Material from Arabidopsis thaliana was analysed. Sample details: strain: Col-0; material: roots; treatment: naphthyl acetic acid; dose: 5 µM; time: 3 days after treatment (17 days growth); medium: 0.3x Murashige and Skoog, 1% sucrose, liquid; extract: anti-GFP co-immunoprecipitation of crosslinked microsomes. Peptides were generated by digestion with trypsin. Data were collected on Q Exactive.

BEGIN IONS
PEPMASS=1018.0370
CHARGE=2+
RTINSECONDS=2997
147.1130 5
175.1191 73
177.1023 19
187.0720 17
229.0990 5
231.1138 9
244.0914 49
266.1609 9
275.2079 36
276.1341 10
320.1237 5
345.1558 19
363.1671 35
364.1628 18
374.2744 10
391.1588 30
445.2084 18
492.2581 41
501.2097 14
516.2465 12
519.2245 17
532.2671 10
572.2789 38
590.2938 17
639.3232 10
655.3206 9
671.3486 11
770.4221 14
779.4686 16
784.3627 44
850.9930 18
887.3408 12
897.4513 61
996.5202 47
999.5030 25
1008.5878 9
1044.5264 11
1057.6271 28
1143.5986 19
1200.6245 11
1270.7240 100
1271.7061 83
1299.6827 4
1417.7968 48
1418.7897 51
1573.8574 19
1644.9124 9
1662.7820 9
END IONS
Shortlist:
* ADGFAGVFPEHKYEIVKK (confidence 0.99)
PTMs: none | Bonds covered: 11 of 17 | Neutral mass: 2034.059 Da | Order not shown by the fragments: A1-D2, P9-K12, Y13-I15
Fragment ions: 147.1130 (y1); 275.2079 (y2); 374.2744 (y3); 779.4686 (y6); 1270.7240 (y10); 1417.7968 (y11); 1573.8574 (y13); 1644.9124 (y14); 187.0720 (b2); 244.0914 (b3); 391.1588 (b4); 519.2245 (b6); 501.2097 (b6-H2O); 363.1671 (a4); 276.1341 (int. GFA); 320.1237 (int. DGF); 364.1628 (int. PEH); 492.2581 (int. PEHK); 655.3206 (int. PEHKY); 784.3627 (int. PEHKYE); 1418.7897 (y11 isotope)